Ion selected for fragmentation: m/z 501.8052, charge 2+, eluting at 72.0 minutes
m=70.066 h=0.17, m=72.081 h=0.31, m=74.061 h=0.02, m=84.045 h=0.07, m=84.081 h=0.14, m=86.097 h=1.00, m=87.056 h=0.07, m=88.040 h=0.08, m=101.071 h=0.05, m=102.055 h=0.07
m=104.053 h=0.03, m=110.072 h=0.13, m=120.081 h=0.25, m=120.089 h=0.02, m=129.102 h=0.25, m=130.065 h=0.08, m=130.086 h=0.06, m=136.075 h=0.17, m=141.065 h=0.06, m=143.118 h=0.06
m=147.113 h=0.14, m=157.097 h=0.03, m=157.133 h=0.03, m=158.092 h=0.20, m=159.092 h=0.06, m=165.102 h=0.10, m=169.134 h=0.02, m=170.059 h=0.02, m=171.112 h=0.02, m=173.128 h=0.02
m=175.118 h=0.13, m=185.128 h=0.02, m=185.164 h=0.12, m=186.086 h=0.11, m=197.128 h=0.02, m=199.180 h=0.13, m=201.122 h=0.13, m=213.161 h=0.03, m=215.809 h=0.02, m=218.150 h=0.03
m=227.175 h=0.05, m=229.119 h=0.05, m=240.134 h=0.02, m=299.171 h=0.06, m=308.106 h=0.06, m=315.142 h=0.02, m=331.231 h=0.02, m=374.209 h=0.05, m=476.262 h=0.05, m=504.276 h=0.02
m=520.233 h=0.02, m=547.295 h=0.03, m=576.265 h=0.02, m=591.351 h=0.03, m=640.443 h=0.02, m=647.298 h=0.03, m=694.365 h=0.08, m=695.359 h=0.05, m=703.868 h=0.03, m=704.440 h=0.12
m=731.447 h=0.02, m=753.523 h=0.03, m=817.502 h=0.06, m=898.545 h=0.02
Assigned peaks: immonium L/I (86.097) | y1-H2O+ (129.102) | a2+ (158.092) | y1+ (147.113) | immonium K-NH3 (84.081) | y2-NH3+ (201.122) | y6+ (704.440) | b2+ (186.086) | a1+ (87.056) | y1-NH3+ (130.086) | b3+ (299.171) | internal LLM(ox) (374.209) | y2+ (218.150) | immonium M (104.053) | y5+ (591.351) | y7-CH4SO+ (753.523) | y3+ (331.231) | y6-CH4SO+ (640.443)
Candidates, best first: {"NALLM(ox)ILAK": "secure, 99%"}
Mass error: +1.5 ppm
Neutral mass: 1001.596 Da

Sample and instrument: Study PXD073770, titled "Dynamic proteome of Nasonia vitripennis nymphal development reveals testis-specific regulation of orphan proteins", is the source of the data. Species of origin: Nasonia vitripennis. For digestion, trypsin was used. Note that the instrument was Q Exactive HF.